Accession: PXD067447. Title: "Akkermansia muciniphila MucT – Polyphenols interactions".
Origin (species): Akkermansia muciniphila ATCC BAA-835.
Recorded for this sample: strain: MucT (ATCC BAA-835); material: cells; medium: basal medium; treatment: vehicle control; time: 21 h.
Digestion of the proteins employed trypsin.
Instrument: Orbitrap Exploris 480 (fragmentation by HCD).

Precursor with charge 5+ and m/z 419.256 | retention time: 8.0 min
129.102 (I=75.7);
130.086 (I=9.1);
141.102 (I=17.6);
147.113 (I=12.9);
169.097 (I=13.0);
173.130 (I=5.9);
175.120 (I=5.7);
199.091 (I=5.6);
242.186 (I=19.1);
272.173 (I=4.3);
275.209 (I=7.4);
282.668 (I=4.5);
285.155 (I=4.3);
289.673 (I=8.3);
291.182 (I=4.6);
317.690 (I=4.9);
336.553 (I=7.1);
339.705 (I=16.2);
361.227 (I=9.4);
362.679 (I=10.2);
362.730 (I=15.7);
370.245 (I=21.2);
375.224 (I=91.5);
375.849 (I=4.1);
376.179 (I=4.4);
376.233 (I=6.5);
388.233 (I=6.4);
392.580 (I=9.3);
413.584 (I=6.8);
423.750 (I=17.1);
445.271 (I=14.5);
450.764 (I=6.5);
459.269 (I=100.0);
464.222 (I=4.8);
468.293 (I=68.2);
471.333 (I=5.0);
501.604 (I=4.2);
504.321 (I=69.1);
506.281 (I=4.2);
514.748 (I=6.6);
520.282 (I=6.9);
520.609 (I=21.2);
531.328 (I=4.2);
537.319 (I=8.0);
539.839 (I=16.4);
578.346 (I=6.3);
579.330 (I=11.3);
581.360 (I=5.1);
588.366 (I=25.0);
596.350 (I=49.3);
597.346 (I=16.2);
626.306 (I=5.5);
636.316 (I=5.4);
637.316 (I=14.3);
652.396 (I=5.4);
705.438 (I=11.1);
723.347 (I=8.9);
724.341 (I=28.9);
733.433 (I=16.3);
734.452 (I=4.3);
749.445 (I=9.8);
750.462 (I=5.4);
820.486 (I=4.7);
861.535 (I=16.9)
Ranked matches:
1. KRAPQPAPAPAPSRPVPVKK 0.99
Modified residues: none
Molecular formula: C95H162N30O23
Calculated mass: 2091.2429 Da
Species: Akkermansia muciniphila
Neutral mass: 2091.244 Da
Labelled peaks:
b9(2+)	459.269
b7(2+)	375.224
y1-H2O	129.102
y9(2+)	504.321
y11(2+)	588.366
int. AP-CO	141.102
b8(2+)	423.750
y10(2+)	539.839
b6(2+)	339.705
int. AP	169.097
y1	147.113
b7	749.445
y11(3+)	392.580
y1-NH3	130.086
y2	275.209
y9(3+)	336.553
y4	471.333
y16(2+)	820.486
b5(2+)	291.182
b5-NH3(2+)	282.668
y10-NH3(2+)	531.328